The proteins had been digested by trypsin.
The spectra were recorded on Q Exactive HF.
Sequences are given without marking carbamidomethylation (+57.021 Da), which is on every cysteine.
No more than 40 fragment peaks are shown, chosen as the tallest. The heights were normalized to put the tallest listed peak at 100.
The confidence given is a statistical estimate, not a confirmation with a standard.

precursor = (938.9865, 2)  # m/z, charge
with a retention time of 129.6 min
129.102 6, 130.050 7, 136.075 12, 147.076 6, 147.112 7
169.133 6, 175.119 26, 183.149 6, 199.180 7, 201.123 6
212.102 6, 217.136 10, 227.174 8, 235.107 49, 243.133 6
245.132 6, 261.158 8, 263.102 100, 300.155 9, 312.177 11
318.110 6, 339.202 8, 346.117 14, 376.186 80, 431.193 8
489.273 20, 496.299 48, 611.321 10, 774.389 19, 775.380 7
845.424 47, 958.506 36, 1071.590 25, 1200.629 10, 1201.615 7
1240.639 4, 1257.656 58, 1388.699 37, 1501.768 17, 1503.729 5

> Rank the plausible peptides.
DFILMGELIAYDALHR
Probability correct: 0.99
Not ruled out: nothing close

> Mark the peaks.
immonium Y (136.08), y1 (175.12), internal IL-CO (199.18), internal LM-CO (217.14), internal IL (227.17), a2 (235.11), internal EL (243.13), internal LM (245.13), internal FI (261.16), b2 (263.10), internal GEL (300.16), y2 (312.18), internal MGE (318.11), b3 (376.19), internal LMGE (431.19), b4 (489.27), y4 (496.30), y5 (611.32), y6 (774.39), y7 (845.42), y8 (958.51), y9 (1071.59), y10 (1200.63), y11-NH3 (1240.64), y11 (1257.66), y12 (1388.70), y13 (1501.77)

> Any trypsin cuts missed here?
The peptide contains none.

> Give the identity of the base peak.
Ion b2 is the peak at m/z 263.102: the first 2 residues (DF), charge 1+.

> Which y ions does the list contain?
y1, y2, y4, y5, y6, y7, y8, y9, y10, y11, y12 and y13.